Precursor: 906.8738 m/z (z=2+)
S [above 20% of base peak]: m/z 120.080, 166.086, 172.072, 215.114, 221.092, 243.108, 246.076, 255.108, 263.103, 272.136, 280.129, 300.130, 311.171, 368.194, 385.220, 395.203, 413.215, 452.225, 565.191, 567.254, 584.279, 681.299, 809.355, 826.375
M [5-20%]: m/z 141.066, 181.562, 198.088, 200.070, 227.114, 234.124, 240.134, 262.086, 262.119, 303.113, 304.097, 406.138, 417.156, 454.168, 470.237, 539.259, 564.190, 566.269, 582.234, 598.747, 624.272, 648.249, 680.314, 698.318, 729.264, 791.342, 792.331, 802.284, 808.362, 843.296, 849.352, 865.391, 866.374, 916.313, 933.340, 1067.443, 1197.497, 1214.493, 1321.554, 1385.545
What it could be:
1. GGGAGLGNNQGSNM[Oxidation]GGGMNF (confidence 0.98)
Modified residues: oxidation on M14
Elemental formula: C70H109N25O28S2
Error: +0.8 ppm
Explained intensity: 64%
Source protein: TAR DNA-binding protein 43 (TARDBP, Q13148)
Cleavage: one end was not made by the enzyme
Explained peaks: 385.220 is a6+; 280.129 is y2+; 263.103 is y2-NH3+; 300.130 is b5+; 395.203 is b6-H2O+; 413.215 is b6+; 120.080 is Imm-F; 809.355 is b10-NH3+; 452.225 is b7-H2O+; 172.072 is b3+; 215.114 is a4+; 681.299 is b9-NH3+; 567.254 is b8-NH3+; 826.375 is b10+; 272.136 is a5+; 166.086 is y1+; 243.108 is b4+; 584.279 is b8+; 808.362 is b10-H2O+; 303.113 is int GMN; 582.234 is y6+; 566.269 is b8-H2O+; 262.119 is y2-H2O+; 698.318 is b9+; 1214.493 is b14-NH3+; 866.374 is b11-NH3+; 1385.545 is b17-NH3+; 1067.443 is b13-NH3+; 406.138 is int GSNM[Oxidation]; 262.086 is int NM[Oxidation]; 470.237 is b7+; 865.391 is b11-H2O+; 729.264 is y7+; 680.314 is b9-H2O+

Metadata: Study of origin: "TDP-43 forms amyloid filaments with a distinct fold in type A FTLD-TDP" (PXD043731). The biological source of the sample is Homo sapiens. Sarkosyl-insoluble, pronase-treated TDP-43 filaments dissolved in HFIP, reduced, alkylated, chymotrypsin-digested, STAGE-tip fractionated; nanoLC C18 (HSS T3) on Orbitrap Eclipse, DDA HCD MS2. The peptides result from digestion with chymotrypsin. The mass spectrometer used was Orbitrap Eclipse, with HCD as the fragmentation method.